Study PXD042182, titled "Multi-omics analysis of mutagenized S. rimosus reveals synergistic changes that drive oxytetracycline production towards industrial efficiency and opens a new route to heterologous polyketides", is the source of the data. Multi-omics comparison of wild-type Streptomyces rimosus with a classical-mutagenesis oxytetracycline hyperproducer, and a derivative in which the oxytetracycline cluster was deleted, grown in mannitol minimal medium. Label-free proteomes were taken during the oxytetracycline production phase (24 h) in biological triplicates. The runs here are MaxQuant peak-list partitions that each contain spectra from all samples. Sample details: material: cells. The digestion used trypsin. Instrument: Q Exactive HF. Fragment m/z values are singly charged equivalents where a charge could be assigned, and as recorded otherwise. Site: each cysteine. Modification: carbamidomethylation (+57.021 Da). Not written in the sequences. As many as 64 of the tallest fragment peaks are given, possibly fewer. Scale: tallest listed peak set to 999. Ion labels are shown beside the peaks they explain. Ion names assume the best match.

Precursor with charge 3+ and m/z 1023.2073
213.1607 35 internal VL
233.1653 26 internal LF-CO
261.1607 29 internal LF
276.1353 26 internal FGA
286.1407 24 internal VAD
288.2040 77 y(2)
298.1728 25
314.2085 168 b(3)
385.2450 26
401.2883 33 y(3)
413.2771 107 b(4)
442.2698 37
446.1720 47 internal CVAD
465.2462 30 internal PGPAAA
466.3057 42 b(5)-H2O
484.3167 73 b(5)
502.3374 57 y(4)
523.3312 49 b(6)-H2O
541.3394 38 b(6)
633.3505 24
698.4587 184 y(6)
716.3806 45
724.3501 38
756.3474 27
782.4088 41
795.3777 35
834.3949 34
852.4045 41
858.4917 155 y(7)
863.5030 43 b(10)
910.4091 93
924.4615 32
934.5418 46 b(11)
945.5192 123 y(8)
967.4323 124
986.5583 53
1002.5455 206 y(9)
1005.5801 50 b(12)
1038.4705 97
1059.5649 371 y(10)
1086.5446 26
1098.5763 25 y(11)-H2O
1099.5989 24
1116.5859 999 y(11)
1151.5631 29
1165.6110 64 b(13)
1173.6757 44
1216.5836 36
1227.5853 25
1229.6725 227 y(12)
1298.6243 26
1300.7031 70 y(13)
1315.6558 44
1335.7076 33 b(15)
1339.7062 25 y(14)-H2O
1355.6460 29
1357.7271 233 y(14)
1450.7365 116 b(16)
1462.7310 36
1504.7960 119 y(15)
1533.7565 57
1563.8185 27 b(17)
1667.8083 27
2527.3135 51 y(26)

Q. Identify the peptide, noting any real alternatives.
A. TVLVAGPGPAAACVADLFGALGGGSCPVTLIR
Est. probability: 99%

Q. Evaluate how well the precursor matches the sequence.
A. That is an error of +0.2 ppm, since the calculated m/z is 1023.2071.

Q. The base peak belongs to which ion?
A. What appears at m/z 1116.5859 is y(11), namely the last 11 residues (GGGSCPVTLIR), charge 1+.

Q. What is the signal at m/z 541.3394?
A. The peak at m/z 541.3394 comes from b(6), that is, the first 6 residues (TVLVAG), charge 1+.

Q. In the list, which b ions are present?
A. b3, b4, b5, b6, b10, b11, b12, b13, b15, b16 and b17.